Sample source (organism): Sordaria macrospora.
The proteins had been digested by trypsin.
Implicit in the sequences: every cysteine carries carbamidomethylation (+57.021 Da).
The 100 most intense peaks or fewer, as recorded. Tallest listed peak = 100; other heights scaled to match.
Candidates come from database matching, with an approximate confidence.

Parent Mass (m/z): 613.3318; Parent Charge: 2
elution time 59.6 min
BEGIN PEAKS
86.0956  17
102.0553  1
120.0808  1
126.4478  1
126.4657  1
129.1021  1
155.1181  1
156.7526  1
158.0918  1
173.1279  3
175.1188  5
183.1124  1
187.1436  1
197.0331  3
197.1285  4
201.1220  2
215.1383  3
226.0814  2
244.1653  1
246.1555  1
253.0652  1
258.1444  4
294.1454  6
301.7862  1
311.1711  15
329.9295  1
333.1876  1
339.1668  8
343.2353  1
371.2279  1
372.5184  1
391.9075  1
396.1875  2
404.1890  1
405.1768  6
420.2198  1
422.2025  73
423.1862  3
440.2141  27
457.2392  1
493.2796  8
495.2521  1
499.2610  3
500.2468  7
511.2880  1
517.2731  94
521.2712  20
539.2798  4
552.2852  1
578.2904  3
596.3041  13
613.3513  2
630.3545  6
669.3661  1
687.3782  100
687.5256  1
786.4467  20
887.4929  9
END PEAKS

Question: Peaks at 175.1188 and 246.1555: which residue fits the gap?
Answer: Here the gap is 71.0367, a match for alanine (A) with its residue mass of 71.0371.

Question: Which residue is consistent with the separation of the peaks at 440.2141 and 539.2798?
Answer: The spacing comes out at 99.0657. That corresponds to valine (V), residue mass 99.0684.

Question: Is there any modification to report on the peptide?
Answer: Yes; cyclisation to pyroglutamate on the N-terminus.

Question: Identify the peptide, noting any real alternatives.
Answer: [-17.0265]-QNITVGIPSSAR
P(correct): 99%

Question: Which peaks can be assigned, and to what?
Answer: 86.0956 immonium L/I, 158.0918 y1-17, 173.1279 int TV-28, 175.1188 y1, 183.1124 int TV-18, 187.1436 int IT-28, 197.1285 int IT-18, 201.1220 int TV, 215.1383 int IT, 226.0814 b2, 246.1555 y2, 258.1444 int TVG, 311.1711 a3, 333.1876 y3, 339.1668 b3, 371.2279 int ITVG, 420.2198 y4, 422.2025 b4-18, 423.1862 b4-17, 440.2141 b4, 499.2610 y5-18, 500.2468 y5-17, 511.2880 a5, 517.2731 y5, 521.2712 b5-18, 539.2798 b5, 578.2904 b6-18, 596.3041 b6, 630.3545 y6, 669.3661 y7-18, 687.3782 y7, 786.4467 y8, 887.4929 y9

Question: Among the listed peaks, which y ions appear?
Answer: y1, y2, y3, y4, y5, y6, y7, y8 and y9.

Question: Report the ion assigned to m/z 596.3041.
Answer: The peak at m/z 596.3041 is the ion b6, which here means the first 6 residues (QNITVG), charge 1+.